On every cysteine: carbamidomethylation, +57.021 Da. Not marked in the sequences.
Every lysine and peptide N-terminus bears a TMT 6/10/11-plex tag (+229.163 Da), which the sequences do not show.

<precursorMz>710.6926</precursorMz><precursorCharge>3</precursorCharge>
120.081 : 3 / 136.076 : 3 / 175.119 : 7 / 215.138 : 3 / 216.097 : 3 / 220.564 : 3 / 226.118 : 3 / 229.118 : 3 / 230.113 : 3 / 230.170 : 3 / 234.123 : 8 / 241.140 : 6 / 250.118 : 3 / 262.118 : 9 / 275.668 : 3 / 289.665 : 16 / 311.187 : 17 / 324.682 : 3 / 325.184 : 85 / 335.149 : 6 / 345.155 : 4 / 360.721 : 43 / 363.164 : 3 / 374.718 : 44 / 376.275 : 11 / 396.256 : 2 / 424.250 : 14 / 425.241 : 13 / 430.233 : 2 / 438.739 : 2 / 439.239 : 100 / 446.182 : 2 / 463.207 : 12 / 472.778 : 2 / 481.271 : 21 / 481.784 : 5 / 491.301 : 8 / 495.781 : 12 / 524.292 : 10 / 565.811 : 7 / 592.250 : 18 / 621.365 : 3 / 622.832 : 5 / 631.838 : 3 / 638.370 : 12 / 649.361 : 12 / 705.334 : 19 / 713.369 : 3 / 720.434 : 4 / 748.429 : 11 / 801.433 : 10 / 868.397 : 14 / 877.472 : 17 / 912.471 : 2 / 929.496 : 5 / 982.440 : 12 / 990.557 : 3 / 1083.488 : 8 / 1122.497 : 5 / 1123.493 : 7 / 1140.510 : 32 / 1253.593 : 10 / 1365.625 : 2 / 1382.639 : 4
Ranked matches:
  GHGPAVEIGTNYLEQCR (confidence 99%)
Residues whose order the peaks leave open: G1-H2
Annotated peaks: 439.24: b7++, 325.18: b5++, 374.72: b6++, 1140.51: y9, 481.27: b3, 705.33: y5, 592.25: y4, 877.47: b7, 289.67: b4++, 424.25: b2, 868.40: y6, 463.21: y3, 495.78: b8++, 982.44: y7, 649.36: b5, 748.43: b6, 1253.59: y10, 524.29: b9++, 1083.49: y8, 565.81: b10-H2O++, 1123.49: y9-NH3, 175.12: y1, 335.15: y2, 241.14: b3++, 1122.50: y9-H2O, 622.83: b11-H2O++, 1382.64: y11, 720.43: a6, 631.84: b11++, 136.08: Y immonium, 713.37: b12++, 229.12: int. VE, 216.10: int. TN, 990.56: b8, 230.17: cleaved tag, 226.12: int. GPA, 621.37: a5, 430.23: b7-H2O++, 396.26: a2, 446.18: y3-NH3

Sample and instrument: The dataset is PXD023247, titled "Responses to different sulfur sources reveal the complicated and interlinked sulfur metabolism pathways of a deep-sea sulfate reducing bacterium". The material is from Oceanidesulfovibrio marinus. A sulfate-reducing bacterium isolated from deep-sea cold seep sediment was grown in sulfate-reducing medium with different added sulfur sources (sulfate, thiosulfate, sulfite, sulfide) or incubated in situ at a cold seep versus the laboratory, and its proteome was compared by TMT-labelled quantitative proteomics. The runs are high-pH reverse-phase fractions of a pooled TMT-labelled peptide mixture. Experimental condition: run type: fraction series; strain: CS1; material: cells. Enzyme: trypsin. Data were collected with HCD fragmentation on Q Exactive Plus.